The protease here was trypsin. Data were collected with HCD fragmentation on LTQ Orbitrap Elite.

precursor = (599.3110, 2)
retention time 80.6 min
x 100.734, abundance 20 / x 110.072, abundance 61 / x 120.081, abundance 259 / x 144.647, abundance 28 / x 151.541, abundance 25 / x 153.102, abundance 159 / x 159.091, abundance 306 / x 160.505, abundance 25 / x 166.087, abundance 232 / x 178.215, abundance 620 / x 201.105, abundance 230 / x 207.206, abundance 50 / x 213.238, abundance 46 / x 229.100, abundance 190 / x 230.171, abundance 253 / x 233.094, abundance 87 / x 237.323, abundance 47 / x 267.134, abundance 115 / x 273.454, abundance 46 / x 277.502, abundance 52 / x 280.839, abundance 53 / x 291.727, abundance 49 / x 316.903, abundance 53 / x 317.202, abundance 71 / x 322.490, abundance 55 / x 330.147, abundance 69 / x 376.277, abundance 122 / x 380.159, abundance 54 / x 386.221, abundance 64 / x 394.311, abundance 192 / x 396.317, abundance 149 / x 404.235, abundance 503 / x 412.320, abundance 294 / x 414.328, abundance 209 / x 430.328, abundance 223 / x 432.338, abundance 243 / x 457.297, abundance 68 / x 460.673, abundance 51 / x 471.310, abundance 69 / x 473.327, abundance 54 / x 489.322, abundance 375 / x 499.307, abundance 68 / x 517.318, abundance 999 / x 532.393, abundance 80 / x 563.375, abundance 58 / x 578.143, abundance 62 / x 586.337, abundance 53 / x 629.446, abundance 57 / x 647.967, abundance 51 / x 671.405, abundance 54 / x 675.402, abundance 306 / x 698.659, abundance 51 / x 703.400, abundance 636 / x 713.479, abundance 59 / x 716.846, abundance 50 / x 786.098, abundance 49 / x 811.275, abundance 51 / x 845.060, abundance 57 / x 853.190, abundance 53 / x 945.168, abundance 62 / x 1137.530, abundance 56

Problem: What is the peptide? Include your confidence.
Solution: [TMT6plex]-SSLWPMTF (near certain, 99%)

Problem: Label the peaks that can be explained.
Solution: 166.087 = y1, 267.134 = y2, 317.202 = b1, 404.235 = b2, 517.318 = b3, 703.400 = b4, 380.159 = y3-H2O, 386.221 = b2-H2O, 499.307 = b3-H2O, 489.322 = a3, 675.402 = a4, 201.105 = internal PM-CO, 229.100 = internal PM, 233.094 = internal MT, 330.147 = internal PMT, 120.081 = immonium F, 159.091 = immonium W, 230.171 = cleaved tag

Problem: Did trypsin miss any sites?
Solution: None.

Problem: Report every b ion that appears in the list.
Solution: b1, b2, b3 and b4.